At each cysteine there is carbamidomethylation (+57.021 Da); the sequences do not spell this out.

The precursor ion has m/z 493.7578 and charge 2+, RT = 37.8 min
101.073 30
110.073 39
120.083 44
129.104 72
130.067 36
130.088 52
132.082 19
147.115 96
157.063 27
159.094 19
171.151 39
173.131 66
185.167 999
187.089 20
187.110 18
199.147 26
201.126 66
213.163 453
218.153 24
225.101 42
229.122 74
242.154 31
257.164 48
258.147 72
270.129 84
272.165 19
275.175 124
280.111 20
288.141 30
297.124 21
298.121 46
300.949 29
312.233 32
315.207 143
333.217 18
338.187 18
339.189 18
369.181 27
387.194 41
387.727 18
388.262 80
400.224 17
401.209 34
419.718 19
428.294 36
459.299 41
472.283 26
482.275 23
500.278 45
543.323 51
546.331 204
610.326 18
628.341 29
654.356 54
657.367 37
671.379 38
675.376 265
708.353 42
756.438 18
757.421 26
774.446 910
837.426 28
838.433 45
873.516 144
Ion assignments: immonium Q = 101.073, y1-H2O+ = 129.104, y1-NH3+ = 130.088, y1+ = 147.115, immonium W = 159.094, y2-NH3+ = 201.126, y2+ = 218.153, y5++ = 272.165, a2+ = 288.141, b2-H2O+ = 298.121, y3+ = 315.207, y4+ = 428.294, y5+ = 543.323, y6-NH3+ = 654.356, y6+ = 671.379
Shortlist:
1) EWQDLPAK (confidence 90%)
Modifications: none | Precursor mass error: +14.3 ppm | Matched intensity: 15% | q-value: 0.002 | From protein: Protein DltD (dltD, A0AAW9K235) | Stretches of unproven order: E1-W2
Another precursor seems to contribute: IVVESALQK (2+, m/z 493.80): b2+ = 213.163, y2+ = 275.175, b3+ = 312.233, y3+ = 388.262, y4+ = 459.299, y5+ = 546.331, y6+ = 675.376, y7+ = 774.446, y8+ = 873.516

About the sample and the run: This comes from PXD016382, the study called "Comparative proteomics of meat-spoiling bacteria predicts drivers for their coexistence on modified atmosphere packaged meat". Conditions of this sample: material: bacterial cells; medium: meat simulation medium; time: exponential growth phase. The proteins had been digested by trypsin. Fragmentation: HCD; instrument: Q Exactive HF-X.